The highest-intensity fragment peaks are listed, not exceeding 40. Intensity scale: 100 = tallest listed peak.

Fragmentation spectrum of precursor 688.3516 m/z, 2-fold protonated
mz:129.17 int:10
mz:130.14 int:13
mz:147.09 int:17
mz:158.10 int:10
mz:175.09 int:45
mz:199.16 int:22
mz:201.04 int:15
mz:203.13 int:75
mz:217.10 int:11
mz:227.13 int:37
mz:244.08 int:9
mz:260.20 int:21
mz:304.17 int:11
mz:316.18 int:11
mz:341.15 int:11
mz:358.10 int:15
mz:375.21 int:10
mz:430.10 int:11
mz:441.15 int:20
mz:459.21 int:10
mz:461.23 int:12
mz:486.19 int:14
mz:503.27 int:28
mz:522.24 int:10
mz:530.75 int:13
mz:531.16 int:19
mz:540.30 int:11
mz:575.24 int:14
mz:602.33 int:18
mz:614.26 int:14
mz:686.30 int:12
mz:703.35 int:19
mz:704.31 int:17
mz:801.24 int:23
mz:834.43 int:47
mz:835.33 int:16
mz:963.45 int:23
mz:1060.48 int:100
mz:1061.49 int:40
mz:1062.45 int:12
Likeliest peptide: MAIPEMTVQDLK (prob. 99%)
PTMs: none | Elemental formula: C59H102N14O19S2 | Monoisotopic mass: 1374.6887 Da | Intensity explained: 63% | Cleavages seen: 10 of 11 | Observed mass: 1374.689 Da
Peak assignments:
y1	147.09
y2	260.20
y3	375.21
y4	503.27
y5	602.33
y6	703.35
y7	834.43
y8	963.45
y9	1060.48
y9 2+	530.75
b2	203.13
b3	316.18
y1-H2O	129.17
y1-NH3	130.14
y3-NH3	358.10
y4-NH3	486.19
a2	175.09
y7 isotope	835.33
y9 isotope	1061.49

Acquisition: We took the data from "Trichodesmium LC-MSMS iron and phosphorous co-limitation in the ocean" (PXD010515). The sample under study is from Trichodesmium erythraeum IMS101. Recorded for this sample: strain: IMS101. Proteins were digested with trypsin. The instrument in this experiment was Orbitrap Fusion. Fragment m/z values are accurate only to about 0.5.